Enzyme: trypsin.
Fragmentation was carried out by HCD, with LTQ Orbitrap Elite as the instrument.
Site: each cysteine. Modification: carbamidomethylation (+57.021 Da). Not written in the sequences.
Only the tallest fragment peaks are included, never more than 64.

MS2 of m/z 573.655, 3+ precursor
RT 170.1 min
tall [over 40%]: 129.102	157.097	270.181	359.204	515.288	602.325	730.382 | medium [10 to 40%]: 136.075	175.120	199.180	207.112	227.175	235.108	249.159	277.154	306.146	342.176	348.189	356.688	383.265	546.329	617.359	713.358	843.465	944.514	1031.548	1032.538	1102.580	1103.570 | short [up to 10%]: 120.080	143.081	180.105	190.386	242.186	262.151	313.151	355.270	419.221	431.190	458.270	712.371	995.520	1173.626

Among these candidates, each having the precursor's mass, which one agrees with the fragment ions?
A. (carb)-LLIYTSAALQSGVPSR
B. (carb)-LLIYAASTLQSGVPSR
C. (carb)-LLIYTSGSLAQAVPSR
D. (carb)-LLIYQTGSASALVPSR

The answer is B.

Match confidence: fairly confident
Interpreted peaks:
129.102,a1
136.075,immonium Y
143.081,int. AA
157.097,b1
175.120,y1
180.105,y3^2+
199.180,int. LI-CO
207.112,int. YA-CO
227.175,int. LI
235.108,int. YA
242.186,a2
249.159,int. IY-CO
262.151,y2
270.181,b2
277.154,int. IY
306.146,int. YAA
342.176,y3-NH3
348.189,int. IYA
355.270,a3
356.688,y7-H2O^2+
359.204,y3
383.265,b3
458.270,y4
515.288,y5
546.329,b4
602.325,y6
617.359,b5
712.371,y7-H2O
713.358,y7-NH3
730.382,y7
843.465,y8
944.514,y9
1031.548,y10
1102.580,y11
1173.626,y12